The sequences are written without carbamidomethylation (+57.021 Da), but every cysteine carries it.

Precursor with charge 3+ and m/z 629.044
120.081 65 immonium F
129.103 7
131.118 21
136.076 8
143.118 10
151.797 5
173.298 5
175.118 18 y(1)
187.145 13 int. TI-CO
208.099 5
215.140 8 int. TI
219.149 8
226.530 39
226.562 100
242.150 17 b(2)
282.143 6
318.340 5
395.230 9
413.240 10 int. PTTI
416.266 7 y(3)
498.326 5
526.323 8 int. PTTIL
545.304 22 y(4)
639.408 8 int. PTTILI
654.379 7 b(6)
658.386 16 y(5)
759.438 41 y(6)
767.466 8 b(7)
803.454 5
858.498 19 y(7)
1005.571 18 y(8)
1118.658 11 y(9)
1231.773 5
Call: LQPTTILIFVTLEQLR (0.99)
Modifications: none
Molecular formula: C88H149N21O24
Intensity explained: 55%
Bonds covered: 10 of 15
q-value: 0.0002
Source protein: Mitochondrial carrier (FOMPIDRAFT_1133094, S8DV41)
Neutral mass: 1884.110 Da
Residues whose order the peaks leave open: L1-Q2, P3-I6, Q14-L15

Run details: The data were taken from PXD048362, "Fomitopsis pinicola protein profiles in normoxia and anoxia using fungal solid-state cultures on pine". Sample: Fomitopsis pinicola. The digestion used trypsin. Recorded on Orbitrap Exploris 480.